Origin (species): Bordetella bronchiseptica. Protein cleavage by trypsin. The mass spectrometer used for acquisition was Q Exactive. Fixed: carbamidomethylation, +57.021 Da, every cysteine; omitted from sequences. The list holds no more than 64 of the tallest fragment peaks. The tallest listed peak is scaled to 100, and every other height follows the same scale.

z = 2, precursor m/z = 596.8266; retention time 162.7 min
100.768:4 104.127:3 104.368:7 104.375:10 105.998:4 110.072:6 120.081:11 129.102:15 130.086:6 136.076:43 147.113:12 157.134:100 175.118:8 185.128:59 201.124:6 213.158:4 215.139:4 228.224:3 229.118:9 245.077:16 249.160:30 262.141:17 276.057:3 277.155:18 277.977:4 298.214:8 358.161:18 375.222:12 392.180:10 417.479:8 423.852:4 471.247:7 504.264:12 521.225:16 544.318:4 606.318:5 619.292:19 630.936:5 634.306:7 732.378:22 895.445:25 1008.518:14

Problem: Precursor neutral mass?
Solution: The calculation (m/z − 1.00728) × 2 returns 1191.639 Da.

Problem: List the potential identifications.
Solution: AIIYIDEIDK (almost certain, 99%)

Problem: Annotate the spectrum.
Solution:
y1+: 147.113
y2+: 262.141
y3+: 375.222
y4+: 504.264
y5+: 619.292
y6+: 732.378
y7+: 895.445
y8+: 1008.518
b2+: 185.128
b3+: 298.214
y1-H2O+: 129.102
y1-NH3+: 130.086
a2+: 157.134
internal ID-CO: 201.124
internal ID: 229.118
internal DE: 245.077
internal IY-CO: 249.160
internal IY: 277.155
internal IDE: 358.161
internal YID: 392.180
internal IDEI: 471.247
internal YIDE: 521.225
Imm-Y: 136.076

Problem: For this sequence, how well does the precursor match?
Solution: m/z calculated: 596.8266. Resulting error: 0.0 ppm.

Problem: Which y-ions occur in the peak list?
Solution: y1, y2, y3, y4, y5, y6, y7 and y8.

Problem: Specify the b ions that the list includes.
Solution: b2 and b3.